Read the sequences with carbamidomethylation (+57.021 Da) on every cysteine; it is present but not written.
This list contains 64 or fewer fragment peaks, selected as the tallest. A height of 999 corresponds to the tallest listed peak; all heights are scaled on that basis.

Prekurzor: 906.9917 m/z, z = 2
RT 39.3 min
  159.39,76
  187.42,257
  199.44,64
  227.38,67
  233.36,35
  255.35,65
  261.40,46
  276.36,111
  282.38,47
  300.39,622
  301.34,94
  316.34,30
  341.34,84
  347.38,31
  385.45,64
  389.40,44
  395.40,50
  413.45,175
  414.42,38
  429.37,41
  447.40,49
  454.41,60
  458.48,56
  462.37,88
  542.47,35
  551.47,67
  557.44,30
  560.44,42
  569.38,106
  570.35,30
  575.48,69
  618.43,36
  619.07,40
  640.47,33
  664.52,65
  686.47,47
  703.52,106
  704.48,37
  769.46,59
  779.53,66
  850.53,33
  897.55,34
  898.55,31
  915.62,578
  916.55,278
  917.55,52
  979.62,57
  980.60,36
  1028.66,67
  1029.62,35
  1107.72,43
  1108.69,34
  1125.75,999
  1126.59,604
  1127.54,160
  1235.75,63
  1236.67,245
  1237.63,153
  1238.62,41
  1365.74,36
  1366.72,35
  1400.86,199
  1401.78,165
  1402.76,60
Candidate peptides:
* SVLIFQPLPDQIDAEK, probability 99%
Cleavages seen: 12 of 15
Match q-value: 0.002
Observed mass: 1811.969 Da
Termini: one end was not made by the enzyme
Annotation: 159.39: a2; 187.42: b2; 276.36: y2; 282.38: b3-H2O; 300.39: b3; 347.38: y3; 385.45: a4; 395.40: b4-H2O; 413.45: b4; 414.42: b4 13C; 458.48: y8 2+; 462.37: y4; 542.47: b5-H2O; 557.44: y5-H2O; 560.44: b5; 575.48: y5; 686.47: y6-NH3; 703.52: y6; 704.48: y6 13C; 897.55: y8-H2O; 915.62: y8; 916.55: y8 13C; 1028.66: y9; 1029.62: y9 13C; 1107.72: y10-H2O; 1125.75: y10; 1126.59: y10 13C; 1235.75: y11-H2O; 1400.86: y12; 1401.78: y12 13C

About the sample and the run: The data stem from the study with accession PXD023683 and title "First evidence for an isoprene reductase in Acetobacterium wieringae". The peptides come from proteins digested with trypsin. Mass spectrometer Orbitrap Fusion Lumos, fragmentation HCD. Fragment masses are of low resolution, good to about 0.5 m/z.